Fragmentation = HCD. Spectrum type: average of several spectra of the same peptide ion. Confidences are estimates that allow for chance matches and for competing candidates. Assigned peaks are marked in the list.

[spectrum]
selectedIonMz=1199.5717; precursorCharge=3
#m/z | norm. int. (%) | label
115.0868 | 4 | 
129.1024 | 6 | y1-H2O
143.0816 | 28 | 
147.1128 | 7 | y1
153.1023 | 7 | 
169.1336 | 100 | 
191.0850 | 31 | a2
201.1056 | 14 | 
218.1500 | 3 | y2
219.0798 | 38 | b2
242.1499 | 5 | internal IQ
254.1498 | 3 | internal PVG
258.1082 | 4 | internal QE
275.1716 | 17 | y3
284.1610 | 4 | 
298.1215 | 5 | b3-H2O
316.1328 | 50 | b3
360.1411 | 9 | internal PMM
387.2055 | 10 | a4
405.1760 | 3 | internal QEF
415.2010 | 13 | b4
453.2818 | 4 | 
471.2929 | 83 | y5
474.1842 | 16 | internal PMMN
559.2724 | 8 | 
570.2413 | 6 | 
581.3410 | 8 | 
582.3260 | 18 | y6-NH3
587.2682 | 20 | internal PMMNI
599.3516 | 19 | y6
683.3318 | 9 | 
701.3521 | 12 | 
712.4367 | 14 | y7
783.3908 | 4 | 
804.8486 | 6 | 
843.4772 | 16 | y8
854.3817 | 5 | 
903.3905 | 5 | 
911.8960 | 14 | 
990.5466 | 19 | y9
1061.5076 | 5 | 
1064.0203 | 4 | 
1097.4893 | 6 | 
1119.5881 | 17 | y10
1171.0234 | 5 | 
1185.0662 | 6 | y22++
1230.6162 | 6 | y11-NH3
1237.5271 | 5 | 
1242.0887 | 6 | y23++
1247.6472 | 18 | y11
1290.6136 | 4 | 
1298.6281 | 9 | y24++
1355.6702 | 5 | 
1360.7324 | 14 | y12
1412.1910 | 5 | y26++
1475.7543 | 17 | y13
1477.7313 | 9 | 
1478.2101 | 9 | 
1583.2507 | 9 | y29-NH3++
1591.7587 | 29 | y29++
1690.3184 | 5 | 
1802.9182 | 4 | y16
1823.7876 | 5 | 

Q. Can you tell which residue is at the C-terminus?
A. The residue is lysine (K).

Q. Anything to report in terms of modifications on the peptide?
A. No reportable modification.

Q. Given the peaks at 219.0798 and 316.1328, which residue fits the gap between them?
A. Subtraction gives 97.0530, which matches the residue mass of proline (P) (97.0528).

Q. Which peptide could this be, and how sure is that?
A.
* SMPVPMMNIINGGEHADNNVDIQEFMIQPVGAK (prob. 0.99)

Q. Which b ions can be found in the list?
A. b2, b3 and b4.